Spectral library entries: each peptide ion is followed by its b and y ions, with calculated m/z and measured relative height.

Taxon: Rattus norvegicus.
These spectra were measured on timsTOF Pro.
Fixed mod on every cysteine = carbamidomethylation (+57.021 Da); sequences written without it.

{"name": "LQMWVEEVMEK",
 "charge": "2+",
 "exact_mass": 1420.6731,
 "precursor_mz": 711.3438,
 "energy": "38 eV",
 "mz": [242.150, 276.155, 407.196, 506.264, 559.270, 635.307, 658.338, 764.349, 787.381, 863.418, 1015.492, 1049.497, 1180.538],
 "int": [100, 19, 43, 51, 32, 41, 26, 36, 15, 54, 32, 34, 64],
 "annotation": ["b2", "y2", "y3", "y4", "b4", "y5", "b5", "y6", "b6", "y7", "b8", "y8", "y9"]}

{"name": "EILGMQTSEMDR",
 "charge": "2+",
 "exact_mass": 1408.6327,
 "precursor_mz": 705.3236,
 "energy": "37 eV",
 "mz": [413.239, 637.261, 672.339, 738.309, 866.367, 997.408, 1054.429, 1167.513],
 "int": [73, 71, 100, 73, 20, 27, 45, 26],
 "annotation": ["b4", "y5", "b6", "y6", "y7", "y8", "y9", "y10"]}

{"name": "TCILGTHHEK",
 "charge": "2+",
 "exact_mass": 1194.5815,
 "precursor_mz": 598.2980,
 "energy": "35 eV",
 "mz": [262.086, 276.155, 375.170, 413.214, 488.254, 545.275, 550.273, 651.321, 708.342, 783.382, 821.426, 920.441, 934.510, 1049.483, 1094.541],
 "int": [30, 35, 56, 41, 26, 21, 47, 37, 100, 21, 91, 47, 68, 26, 6],
 "annotation": ["b2", "y2", "b3", "y3", "b4", "b5", "y4", "y5", "y6", "b7", "y7", "b8", "y8", "b9", "y9"]}

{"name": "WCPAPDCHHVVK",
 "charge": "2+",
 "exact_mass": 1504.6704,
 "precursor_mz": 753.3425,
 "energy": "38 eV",
 "mz": [347.117, 444.170, 619.367, 779.398, 991.478, 1024.376, 1062.515, 1159.568, 1260.504],
 "int": [50, 71, 67, 100, 82, 10, 84, 9, 23],
 "annotation": ["b2", "b3", "y5", "y6", "y8", "b8", "y9", "y10", "b10"]}

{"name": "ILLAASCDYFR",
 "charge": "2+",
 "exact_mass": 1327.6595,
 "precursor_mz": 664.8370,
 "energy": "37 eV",
 "mz": [227.175, 485.251, 569.366, 760.308, 847.340, 918.377, 989.415, 1102.499],
 "int": [100, 9, 42, 46, 65, 44, 51, 27],
 "annotation": ["b2", "y3", "b6", "y5", "y6", "y7", "y8", "y9"]}

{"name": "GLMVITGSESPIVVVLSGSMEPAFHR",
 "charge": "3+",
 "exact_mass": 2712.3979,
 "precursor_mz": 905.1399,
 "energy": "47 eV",
 "mz": [302.153, 401.222, 459.246, 487.729, 514.306, 615.353, 616.298, 627.336, 665.832, 715.366, 887.419, 1031.473, 1118.505, 1231.589, 1330.657],
 "int": [51, 78, 46, 56, 60, 36, 20, 100, 60, 24, 55, 8, 29, 44, 19],
 "annotation": ["b3", "b4", "y3", "y8++", "b5", "b6", "y11++", "y5", "y12++", "y13++", "y7", "y9", "y10", "y11", "y12"]}

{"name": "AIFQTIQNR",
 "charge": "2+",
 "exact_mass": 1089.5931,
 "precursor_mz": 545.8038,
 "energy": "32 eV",
 "mz": [289.162, 332.197, 417.220, 460.255, 530.305, 561.303, 631.352, 759.411, 906.479, 1019.563],
 "int": [20, 23, 12, 13, 20, 11, 100, 56, 38, 22],
 "annotation": ["y2", "b3", "y3", "b4", "y4", "b5", "y5", "y6", "y7", "y8"]}